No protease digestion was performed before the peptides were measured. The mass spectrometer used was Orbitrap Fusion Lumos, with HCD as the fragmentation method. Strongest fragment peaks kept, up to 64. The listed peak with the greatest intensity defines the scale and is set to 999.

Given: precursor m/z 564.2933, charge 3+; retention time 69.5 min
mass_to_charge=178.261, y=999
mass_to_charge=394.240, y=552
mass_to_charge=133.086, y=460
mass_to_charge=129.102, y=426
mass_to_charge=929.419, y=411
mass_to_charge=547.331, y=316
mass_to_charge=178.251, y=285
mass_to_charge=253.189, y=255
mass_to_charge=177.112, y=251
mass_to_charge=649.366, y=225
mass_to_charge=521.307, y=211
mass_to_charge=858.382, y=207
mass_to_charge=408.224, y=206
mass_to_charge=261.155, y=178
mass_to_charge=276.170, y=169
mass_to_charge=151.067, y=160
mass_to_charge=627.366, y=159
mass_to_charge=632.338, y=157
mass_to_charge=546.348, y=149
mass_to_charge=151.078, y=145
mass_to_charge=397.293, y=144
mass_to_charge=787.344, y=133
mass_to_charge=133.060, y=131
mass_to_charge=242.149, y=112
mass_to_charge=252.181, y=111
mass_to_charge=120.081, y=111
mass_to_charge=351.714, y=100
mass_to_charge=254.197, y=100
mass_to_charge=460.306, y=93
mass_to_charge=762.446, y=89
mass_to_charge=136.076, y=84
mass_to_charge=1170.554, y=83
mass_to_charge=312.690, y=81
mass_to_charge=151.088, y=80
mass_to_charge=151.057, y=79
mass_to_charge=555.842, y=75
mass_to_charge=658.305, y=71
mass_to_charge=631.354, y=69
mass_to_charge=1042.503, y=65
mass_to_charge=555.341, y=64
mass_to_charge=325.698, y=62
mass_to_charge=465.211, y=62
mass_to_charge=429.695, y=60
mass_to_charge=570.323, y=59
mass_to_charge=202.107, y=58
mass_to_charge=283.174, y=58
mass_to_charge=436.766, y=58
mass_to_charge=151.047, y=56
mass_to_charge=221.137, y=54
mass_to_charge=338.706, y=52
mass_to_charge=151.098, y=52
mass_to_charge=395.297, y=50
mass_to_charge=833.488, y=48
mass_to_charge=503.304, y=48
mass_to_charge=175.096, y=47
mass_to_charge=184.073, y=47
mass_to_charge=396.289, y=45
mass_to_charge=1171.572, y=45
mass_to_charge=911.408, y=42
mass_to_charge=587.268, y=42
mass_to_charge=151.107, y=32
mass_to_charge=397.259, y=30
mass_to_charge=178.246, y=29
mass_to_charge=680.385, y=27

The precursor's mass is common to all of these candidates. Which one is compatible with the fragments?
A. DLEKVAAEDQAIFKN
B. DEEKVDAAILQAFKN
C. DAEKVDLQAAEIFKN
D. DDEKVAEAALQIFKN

The answer is D.

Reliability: firm
Peak identities:
  133.060 y1
  261.155 y2
  408.224 y3
  521.307 y4
  649.366 y5
  762.446 y6
  833.488 y7
  587.268 b5
  658.305 b6
  787.344 b7
  858.382 b8
  429.695 b8++
  929.419 b9
  465.211 b9++
  1042.503 b10
  1170.554 b11
  632.338 y5-NH3
  911.408 b9-H2O
  120.081 imm F